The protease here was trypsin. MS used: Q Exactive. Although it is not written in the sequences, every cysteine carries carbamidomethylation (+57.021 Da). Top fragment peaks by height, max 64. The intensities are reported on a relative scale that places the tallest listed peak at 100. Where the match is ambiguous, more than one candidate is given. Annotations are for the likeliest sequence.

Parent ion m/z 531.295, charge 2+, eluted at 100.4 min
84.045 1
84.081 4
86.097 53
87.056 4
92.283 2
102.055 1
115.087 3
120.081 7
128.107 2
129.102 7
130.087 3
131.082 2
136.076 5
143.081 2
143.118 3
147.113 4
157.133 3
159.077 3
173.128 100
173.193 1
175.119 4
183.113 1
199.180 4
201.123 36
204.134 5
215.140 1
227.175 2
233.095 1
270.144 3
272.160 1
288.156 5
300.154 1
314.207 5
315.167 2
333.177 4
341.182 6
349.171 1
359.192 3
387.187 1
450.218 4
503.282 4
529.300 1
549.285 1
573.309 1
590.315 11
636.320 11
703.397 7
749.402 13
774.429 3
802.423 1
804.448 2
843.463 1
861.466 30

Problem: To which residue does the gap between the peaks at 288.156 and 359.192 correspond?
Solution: The match is alanine (A): gap 71.036, residue mass 71.037.

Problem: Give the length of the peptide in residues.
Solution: Number of residues: 11.

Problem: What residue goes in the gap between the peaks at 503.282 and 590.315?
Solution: The interval measures 87.033 and matches serine (S), residue mass 87.032.

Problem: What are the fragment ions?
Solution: 147.11 y1 | 204.13 y2 | 333.18 y3 | 503.28 y5 | 590.32 y6 | 703.40 y7 | 774.43 y8 | 861.47 y9 | 201.12 b2 | 288.16 b3 | 359.19 b4 | 129.10 y1-H2O | 130.09 y1-NH3 | 315.17 y3-H2O | 843.46 y9-H2O | 183.11 b2-H2O | 270.14 b3-H2O | 341.18 b4-H2O | 173.13 a2 | 131.08 internal-SA-CO | 159.08 internal-SA | 272.16 internal-ISA | 300.15 internal-GLE | 387.19 internal-SGLE | 84.05 E-H2O immonium | 84.08 K-NH3 immonium | 86.10 L/I immonium | 102.06 E immonium

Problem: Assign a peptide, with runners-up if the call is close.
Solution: SISALSGLEGK, 0.99

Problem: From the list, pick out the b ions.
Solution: b2, b3 and b4.